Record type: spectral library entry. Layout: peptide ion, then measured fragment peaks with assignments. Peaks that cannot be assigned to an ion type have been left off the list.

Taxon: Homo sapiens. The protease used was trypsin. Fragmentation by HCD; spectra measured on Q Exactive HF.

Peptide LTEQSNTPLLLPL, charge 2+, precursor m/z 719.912
211.144 43 y2-H2O
215.139 15 b2
216.098 20 int QS
227.175 13 int LL
229.155 999 y2
258.109 12 int EQ
303.130 14 int SNT
312.192 11 int TPL
324.228 42 y3-H2O
342.238 34 y3
359.156 14 int TEQ
425.276 13 int TPLL
437.312 23 y4-H2O
472.242 13 b4
673.315 12 b6
756.353 42 b7-H2O
757.342 33 b7-NH3
774.364 42 b7
871.419 16 b8
966.493 27 b9-H2O
984.498 40 b9
1079.579 15 b10-H2O
1080.570 20 b10-NH3
1097.587 14 b10
1192.656 11 b11-H2O
Probability: 0.99

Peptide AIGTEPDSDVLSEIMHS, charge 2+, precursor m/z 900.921
141.066 221 int GT-H2O
157.133 815 a2
159.077 179 int GT
185.128 492 b2
213.087 159 int PD
242.150 129 b3
243.108 352 y2
270.108 432 int GTE-H2O
288.119 150 int GTE
325.188 281 b4-H2O
343.197 139 b4
374.150 215 y3
415.148 177 int PDSD
454.230 270 b5-H2O
487.233 192 y4
514.216 185 int PDSDV
665.305 393 y12²⁺
703.306 331 y6
816.389 323 y7
915.459 145 y8
1117.523 217 y10
1329.597 999 y12
Probability: 0.99

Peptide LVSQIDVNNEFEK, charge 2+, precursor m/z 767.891
120.081 117 F immonium
129.102 146 y1-H2O
130.086 96 y1-NH3
147.113 209 y1
185.165 999 a2
213.160 413 b2
216.098 466 int SQ
358.137 77 int NNE
410.241 104 b4-H2O
423.224 145 y3
666.311 136 y5
780.354 292 y6
879.424 312 y7
994.447 606 y8
1107.531 359 y9
1235.593 79 y10
1322.625 281 y11
Probability: 0.99